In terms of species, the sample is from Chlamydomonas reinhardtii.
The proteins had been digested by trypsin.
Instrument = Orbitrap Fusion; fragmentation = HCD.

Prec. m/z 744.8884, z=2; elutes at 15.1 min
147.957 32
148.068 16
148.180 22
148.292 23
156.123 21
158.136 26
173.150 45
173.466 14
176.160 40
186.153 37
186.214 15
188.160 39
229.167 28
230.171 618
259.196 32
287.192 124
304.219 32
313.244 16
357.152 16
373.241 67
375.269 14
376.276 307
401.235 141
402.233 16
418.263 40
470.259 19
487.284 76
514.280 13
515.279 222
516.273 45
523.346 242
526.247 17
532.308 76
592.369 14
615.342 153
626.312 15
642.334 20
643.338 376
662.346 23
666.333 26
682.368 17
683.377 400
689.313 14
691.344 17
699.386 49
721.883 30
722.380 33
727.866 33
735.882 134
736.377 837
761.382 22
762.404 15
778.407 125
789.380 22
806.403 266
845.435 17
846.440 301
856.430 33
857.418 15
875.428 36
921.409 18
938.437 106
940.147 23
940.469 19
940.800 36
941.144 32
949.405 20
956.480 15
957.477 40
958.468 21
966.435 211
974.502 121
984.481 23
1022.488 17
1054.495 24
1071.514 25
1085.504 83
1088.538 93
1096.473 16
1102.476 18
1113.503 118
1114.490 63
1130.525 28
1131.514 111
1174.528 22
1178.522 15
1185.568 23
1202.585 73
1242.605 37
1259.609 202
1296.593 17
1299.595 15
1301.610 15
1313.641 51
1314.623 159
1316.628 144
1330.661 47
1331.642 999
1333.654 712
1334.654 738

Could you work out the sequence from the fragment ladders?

Precursor record: m/z 744.8884 | charge 2+ | neutral mass 1487.762 Da.

Stepping through the y ions from the C-terminus, beginning from water plus a proton (19.018):
y1 376.276: +357.258 = K(+229.16)
y2 523.346: +147.070 = F
y3 683.377: +160.031 = C(+57.02)
y4 846.440: +163.063 = Y
y5 974.502: +128.062 = Q
y6 1088.538: +114.036 = N
y7 1202.585: +114.047 = N
Intact peptide (MH+) less the final y ion: 286.18 = G with the terminal +229.16

b ladder (N-terminus first), start = proton (1.007):
b1 287.192: +286.185 = G with the terminal +229.16
b2 401.235: +114.043 = N
b3 515.279: +114.044 = N
b4 643.338: +128.059 = Q
b5 806.403: +163.065 = Y
b6 966.435: +160.032 = C(+57.02)
b7 1113.503: +147.068 = F
Between the last b ion and the whole peptide (MH+ - H2O): 357.26 = K(+229.16)

The sequence assigned to this spectrum is (+229.16)-GNNQYC(+57.02)FK(+229.16), and its computed mass is 1487.760 Da.

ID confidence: confident, 99%
What each peak is: {"736.377": "precursor-17(2+)", "230.171": "whole tag", "683.377": "y3", "643.338": "b4", "376.276": "y1", "846.440": "y4", "806.403": "b5", "523.346": "y2", "515.279": "b3", "966.435": "b6", "615.342": "a4", "401.235": "b2", "735.882": "precursor-18(2+)", "778.407": "a5", "287.192": "b1", "974.502": "y5", "1113.503": "b7", "938.437": "a6", "1088.538": "y6", "1085.504": "a7", "487.284": "a3", "1202.585": "y7", "373.241": "a2", "957.477": "y5-17", "259.196": "a1", "1071.514": "y6-17", "1185.568": "y7-17", "789.380": "b5-17", "949.405": "b6-17", "1096.473": "b7-17", "357.152": "int. NNQ", "626.312": "b4-17"}